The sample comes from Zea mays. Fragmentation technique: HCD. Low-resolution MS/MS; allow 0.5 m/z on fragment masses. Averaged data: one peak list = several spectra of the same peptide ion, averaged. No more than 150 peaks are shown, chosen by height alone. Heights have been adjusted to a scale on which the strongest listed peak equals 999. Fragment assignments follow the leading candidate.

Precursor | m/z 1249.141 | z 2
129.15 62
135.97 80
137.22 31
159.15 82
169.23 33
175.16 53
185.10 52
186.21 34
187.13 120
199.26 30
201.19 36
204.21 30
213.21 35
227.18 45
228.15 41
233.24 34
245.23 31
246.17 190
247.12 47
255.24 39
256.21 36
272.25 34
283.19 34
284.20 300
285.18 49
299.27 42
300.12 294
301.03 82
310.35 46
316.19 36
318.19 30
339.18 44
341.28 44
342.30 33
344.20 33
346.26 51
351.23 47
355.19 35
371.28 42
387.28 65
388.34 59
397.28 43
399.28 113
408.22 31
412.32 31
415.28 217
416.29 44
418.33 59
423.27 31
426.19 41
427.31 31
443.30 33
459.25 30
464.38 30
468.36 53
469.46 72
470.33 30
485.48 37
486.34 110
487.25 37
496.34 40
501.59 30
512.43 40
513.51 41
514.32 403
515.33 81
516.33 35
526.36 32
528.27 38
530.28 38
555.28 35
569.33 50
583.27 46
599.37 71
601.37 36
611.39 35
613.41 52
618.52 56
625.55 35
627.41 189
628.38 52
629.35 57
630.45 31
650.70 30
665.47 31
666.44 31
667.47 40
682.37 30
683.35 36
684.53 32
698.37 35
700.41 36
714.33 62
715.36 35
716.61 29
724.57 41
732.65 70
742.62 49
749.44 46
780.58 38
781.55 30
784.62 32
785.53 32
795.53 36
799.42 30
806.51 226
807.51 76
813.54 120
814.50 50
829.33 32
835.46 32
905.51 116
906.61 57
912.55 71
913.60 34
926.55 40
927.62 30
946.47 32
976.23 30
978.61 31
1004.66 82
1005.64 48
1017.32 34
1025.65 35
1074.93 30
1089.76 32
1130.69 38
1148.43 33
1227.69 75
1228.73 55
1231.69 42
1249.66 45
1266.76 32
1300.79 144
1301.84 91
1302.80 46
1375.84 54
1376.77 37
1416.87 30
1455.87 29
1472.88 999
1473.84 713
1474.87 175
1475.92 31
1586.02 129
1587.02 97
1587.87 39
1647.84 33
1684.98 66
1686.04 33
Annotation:
175.16  y1 +R
246.17  y2 +A
418.33  y4 +GD
749.44  y7 +PYA
806.51  y8 +G
905.51  y9 +V
1004.66  y10 +V
1231.69  y12 +NI
1375.84  y14 +GS
1472.88  y15 +P
1586.02  y16 +I
1684.98  y17 +V
187.13  b2 +DA
300.12  b3 +L
399.28  b4 +V
496.34  b5 +P
682.37  b7 +AD
813.54  b8 +M
912.55  b9 +V
1025.65  b10 +I
1266.76  b13 +PGS
344.20  y3-NH3
1300.79  y13-H2O
169.23  b2-H2O
795.53  b8-H2O
159.15  a2
272.25  a3
371.28  a4
468.36  a5
135.97  imm. Y
807.51  y8 isotope
814.50  b8 isotope
906.61  y9 isotope
913.60  b9 isotope
1005.64  y10 isotope
1301.84  y13-H2O isotope
1376.77  y14 isotope
1473.84  y15 isotope
1587.02  y16 isotope
1686.04  y17 isotope
Candidate peptides: {"DALVPADMVIPGSNIVVGPYAGDAR": 0.99}
Modifications: none; Calculated monoisotopic mass: 2496.2683 Da; Intensity explained: 46%; Backbone bonds with an ion: 17 of 24